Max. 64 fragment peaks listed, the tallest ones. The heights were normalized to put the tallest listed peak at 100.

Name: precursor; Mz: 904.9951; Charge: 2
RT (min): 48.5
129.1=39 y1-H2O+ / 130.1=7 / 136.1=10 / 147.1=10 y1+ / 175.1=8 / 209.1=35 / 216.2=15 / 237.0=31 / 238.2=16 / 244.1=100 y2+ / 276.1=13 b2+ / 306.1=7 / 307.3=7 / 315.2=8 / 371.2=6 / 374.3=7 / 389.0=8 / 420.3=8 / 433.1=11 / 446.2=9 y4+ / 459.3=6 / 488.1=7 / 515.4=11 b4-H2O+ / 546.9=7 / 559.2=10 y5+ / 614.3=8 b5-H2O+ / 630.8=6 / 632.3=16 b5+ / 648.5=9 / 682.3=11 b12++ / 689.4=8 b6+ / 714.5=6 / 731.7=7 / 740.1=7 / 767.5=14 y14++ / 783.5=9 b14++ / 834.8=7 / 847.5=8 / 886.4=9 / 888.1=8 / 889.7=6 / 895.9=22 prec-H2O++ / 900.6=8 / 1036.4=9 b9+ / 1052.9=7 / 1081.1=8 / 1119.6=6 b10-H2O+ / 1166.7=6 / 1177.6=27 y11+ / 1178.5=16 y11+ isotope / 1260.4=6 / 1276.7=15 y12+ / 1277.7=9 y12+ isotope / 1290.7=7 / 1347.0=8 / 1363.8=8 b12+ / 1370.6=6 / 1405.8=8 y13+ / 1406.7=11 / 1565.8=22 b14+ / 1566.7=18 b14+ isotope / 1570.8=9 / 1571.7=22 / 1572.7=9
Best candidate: KFKEVGEAFTILSDPK
Est. probability: 0.99
Theoretical neutral mass: 1807.9720 Da | Explained intensity: 52% | From protein: DnaJ homolog subfamily C member 7 (DNAJC7, Q99615) | Position in protein: 427-442 | Species: Homo sapiens | Observed mass: 1807.976 Da | Stretches of unproven order: K1-F2, E7-F9, T10-I11, S13-D14

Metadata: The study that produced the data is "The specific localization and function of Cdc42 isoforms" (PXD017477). Species sampled: Homo sapiens. The study asks whether the two splice isoforms of CDC42, the ubiquitous (CDC42u) and the brain isoform (CDC42b), bind different partners. GFP-tagged constitutively active forms of each isoform, and a GFP-only control, were expressed in HEK cells and pulled down with GFP-Trap beads. Co-precipitated proteins were identified by LC-MS/MS with 4 replicates per condition. The sample: strain: HEK; material: cell lysate; extract: GFP-Trap immunoprecipitation, on-bead trypsin/LysC digest; time: 2 days after transfection. Digestion was done with trypsin. Fragmentation: HCD; instrument: Orbitrap Fusion. Fragment tolerance: 0.5 m/z.